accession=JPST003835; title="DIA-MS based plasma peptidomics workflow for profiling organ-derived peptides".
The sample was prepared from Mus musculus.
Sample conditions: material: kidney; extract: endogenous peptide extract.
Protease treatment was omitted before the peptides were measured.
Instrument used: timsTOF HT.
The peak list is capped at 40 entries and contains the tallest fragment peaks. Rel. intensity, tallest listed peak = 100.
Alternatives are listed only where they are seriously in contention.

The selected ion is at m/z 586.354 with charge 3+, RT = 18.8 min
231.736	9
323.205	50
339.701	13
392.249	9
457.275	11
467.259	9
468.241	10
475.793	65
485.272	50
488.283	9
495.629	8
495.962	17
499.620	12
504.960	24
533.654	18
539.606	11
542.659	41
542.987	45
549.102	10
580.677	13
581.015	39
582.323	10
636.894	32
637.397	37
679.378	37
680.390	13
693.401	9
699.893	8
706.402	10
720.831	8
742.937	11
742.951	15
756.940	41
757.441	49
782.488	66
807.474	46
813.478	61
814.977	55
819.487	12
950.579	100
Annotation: 323.205: internal-PPK; 457.275: a4; 467.259: b4-H2O; 468.241: b4-NH3; 475.793: y9++; 485.272: b4; 488.283: b9++; 580.677: p-NH3+++; 582.323: b5; 636.894: y12++; 637.397: y12++ iso1; 679.378: b6; 756.940: b14++; 757.441: b14++ iso1; 782.488: y7; 807.474: b7; 813.478: b15++; 814.977: y15++; 950.579: y9
Best candidate: KINEPPKPAPRQGVLL
Confidence in the match: 0.99
Matched intensity: 68%; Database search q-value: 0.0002; Stretches of unproven order: I2-E4, P8-A9, P10-V14